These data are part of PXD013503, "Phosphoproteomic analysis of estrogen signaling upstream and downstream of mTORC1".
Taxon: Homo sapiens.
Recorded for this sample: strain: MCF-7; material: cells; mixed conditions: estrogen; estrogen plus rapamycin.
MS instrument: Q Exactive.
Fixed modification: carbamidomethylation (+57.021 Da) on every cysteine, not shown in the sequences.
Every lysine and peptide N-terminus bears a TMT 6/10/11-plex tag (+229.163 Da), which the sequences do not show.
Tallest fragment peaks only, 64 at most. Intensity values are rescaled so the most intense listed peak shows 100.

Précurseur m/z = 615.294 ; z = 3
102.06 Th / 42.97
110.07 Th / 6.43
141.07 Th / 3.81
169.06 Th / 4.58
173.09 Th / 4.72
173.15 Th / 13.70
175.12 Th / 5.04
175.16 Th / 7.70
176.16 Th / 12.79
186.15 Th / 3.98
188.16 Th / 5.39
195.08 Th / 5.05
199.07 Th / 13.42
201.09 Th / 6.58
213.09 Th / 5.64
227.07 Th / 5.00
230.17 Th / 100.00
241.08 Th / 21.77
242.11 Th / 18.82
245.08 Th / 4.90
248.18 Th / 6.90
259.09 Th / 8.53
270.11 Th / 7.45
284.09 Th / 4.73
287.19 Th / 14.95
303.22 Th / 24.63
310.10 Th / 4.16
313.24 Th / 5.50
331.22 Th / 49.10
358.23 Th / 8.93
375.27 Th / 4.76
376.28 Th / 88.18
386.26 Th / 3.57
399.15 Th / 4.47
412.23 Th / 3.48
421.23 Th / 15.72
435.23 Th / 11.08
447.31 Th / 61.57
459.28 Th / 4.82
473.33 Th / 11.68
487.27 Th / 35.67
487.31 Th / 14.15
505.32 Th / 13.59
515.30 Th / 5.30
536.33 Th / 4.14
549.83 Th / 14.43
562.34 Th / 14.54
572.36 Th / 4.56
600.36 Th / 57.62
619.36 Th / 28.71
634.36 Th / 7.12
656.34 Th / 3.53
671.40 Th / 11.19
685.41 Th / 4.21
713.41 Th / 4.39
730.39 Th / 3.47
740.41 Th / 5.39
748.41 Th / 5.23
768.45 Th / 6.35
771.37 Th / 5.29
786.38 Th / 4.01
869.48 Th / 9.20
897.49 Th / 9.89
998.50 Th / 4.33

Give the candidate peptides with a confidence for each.
1. QELAS(ph)EEEGDAK, 99%

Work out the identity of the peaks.
tag ion at 230.17, y_1 at 376.28, y_2 at 447.31, b_3 at 600.36, immonium E at 102.06, b_2 at 487.27, y_4 at 619.36, y_3 at 562.34, b_4 at 671.40, b_1 at 358.23, b_5-H3PO4 at 740.41, y_5 at 748.41, a_2 at 459.28, a_3 at 572.36, b_7-H3PO4 at 998.50, y_5-H2O at 730.39

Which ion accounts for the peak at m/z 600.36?
m/z 600.36 = b_3; the first 3 residues (QEL), charge 1+.

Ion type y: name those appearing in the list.
y1, y2, y3, y4 and y5.

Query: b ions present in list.
b1, b2, b3 and b4.

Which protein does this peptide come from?
Coiled-coil domain-containing protein 191 (CCDC191, Q8NCU4), residues 105 to 116.